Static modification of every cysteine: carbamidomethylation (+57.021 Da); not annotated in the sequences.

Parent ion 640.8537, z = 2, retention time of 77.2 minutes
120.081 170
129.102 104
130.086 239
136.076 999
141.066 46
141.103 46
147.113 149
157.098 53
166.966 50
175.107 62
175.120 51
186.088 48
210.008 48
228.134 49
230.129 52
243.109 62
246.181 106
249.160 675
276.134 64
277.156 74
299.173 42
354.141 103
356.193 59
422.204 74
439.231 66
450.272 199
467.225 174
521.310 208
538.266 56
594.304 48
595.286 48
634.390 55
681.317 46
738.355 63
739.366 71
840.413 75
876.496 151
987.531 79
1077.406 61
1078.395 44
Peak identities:
ion	m/z
imm. F	120.081
y1-H2O	129.102
y1-NH3	130.086
imm. Y	136.076
y1	147.113
int QG	186.088
int NI	228.134
int GAN	243.109
y2	246.181
a2	249.160
int AGF	276.134
b2	277.156
int IQG	299.173
int GANI	356.193
y4	450.272
y5	521.310
y6	634.390
y9	876.496
y10-NH3	987.531
Suggested sequence: YIQGANIAGFVK (confidence 0.99)
Modifications: none; Formula: C60H93N15O16; Share of listed intensity explained: 73%; Neutral mass: 1279.693 Da; Cleavage: one end was not made by the enzyme; Stretches of unproven order: Y1-I2, G4-N6, G9-F10

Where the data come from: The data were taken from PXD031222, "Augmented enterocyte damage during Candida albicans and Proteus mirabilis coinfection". Species listed for the study: Candida albicans and Proteus mirabilis HI4320. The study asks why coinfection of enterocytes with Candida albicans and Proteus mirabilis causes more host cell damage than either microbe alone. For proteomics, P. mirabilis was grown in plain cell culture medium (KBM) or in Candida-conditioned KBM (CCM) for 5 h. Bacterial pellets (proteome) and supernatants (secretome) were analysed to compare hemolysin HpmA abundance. Recorded for this sample: strain: HI4320; medium: KBM cell culture medium; treatment: none (unconditioned medium); time: 5 h. Protease for the digest: trypsin. The peptides were measured on Q Exactive HF.